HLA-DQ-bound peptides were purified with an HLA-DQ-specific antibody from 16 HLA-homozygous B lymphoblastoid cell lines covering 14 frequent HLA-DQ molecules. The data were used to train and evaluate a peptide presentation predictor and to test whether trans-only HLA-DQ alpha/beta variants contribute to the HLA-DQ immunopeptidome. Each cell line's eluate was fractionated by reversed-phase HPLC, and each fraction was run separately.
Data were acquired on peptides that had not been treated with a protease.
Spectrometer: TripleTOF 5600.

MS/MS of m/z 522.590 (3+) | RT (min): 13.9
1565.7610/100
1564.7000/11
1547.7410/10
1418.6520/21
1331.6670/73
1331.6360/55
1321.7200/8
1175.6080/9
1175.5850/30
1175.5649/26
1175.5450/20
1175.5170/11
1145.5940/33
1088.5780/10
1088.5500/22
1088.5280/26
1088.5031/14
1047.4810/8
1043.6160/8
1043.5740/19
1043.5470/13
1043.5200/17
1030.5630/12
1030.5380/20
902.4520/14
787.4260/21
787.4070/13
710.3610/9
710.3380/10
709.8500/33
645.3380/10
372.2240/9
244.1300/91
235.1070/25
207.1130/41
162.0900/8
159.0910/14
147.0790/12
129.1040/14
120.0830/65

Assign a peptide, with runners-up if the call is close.
FSWDSRAACAVKPQ
Confidence: 99%

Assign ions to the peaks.
- imm(F), 120.0830
- y1, 147.0790
- imm(W), 159.0910
- a2, 207.1130
- b2, 235.1070
- y2, 244.1300
- y3, 372.2240
- y6, 645.3380
- y13^2+, 709.8500
- b13^2+, 710.3380
- y8, 787.4070
- y10, 1030.5380
- y11, 1145.5940
- y12, 1331.6670
- precursor, 1565.7610